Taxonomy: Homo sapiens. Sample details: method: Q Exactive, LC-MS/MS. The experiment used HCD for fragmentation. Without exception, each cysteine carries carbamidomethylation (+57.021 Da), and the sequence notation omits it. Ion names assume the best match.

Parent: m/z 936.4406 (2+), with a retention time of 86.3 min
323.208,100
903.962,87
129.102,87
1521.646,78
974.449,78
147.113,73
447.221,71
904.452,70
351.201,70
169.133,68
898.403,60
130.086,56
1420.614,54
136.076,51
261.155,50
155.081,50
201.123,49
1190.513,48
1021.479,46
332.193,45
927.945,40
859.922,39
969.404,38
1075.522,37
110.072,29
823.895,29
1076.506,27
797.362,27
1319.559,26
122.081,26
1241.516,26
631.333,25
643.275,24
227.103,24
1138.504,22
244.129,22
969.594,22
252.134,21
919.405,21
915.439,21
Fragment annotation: 129.102 -> y1-H2O, 130.086 -> y1-NH3, 147.113 -> y1, 155.081 -> b2, 201.123 -> VT internal, 244.129 -> y2-NH3, 252.134 -> b3, 261.155 -> y2, 323.208 -> a4, 332.193 -> y3, 351.201 -> b4, 447.221 -> y4, 631.333 -> y6, 643.275 -> PMDAID internal, 797.362 -> b8, 898.403 -> b9, 974.449 -> y9, 1075.522 -> y10, 1190.513 -> y11, 1241.516 -> b12, 1319.559 -> y12, 1420.614 -> y13, 1521.646 -> y14
Candidate: PGPVTTEDTPMDAIDANK
Posterior probability: 99%
Modifications: none
Theoretical neutral mass: 1870.8619 Da
Share of listed intensity explained: 64%
Backbone bonds with an ion: 13 of 17
From protein: Transport and Golgi organization protein 1 homolog (MIA3, Q5JRA6)
Position in protein: 1110-1127